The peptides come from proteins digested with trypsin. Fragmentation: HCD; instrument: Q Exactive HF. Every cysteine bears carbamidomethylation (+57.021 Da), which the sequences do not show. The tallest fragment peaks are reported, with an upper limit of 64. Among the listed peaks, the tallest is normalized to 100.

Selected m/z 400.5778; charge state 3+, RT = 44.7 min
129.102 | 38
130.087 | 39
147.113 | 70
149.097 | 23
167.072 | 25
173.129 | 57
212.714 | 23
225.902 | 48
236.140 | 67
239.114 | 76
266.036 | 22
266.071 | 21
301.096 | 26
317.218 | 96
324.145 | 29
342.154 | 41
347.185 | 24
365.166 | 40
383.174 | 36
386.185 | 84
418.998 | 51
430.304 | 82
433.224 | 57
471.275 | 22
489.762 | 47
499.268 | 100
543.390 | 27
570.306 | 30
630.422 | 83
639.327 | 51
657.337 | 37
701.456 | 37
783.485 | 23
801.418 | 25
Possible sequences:
* HTFIASLLGIK | 99%
PTMs: none | Mass error: +3.5 ppm | Explained intensity: 56% | Bonds covered: 8 of 10 | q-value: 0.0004 | Residues the ladder does not order: H1-T2, G9-I10
Marked peaks:
129.102 | 38 = y1-H2O
130.087 | 39 = y1-NH3
147.113 | 70 = y1
149.097 | 23 = ?
167.072 | 25 = ?
173.129 | 57 = ?
212.714 | 23 = ?
225.902 | 48 = ?
236.140 | 67 = ?
239.114 | 76 = b2
266.036 | 22 = ?
266.071 | 21 = ?
301.096 | 26 = ?
317.218 | 96 = y3
324.145 | 29 = ?
342.154 | 41 = ?
347.185 | 24 = ?
365.166 | 40 = ?
383.174 | 36 = ?
386.185 | 84 = b3
418.998 | 51 = ?
430.304 | 82 = y4
433.224 | 57 = ?
471.275 | 22 = a4
489.762 | 47 = ?
499.268 | 100 = b4
543.390 | 27 = y5
570.306 | 30 = b5
630.422 | 83 = y6
639.327 | 51 = b6-H2O
657.337 | 37 = b6
701.456 | 37 = y7
783.485 | 23 = ?
801.418 | 25 = ?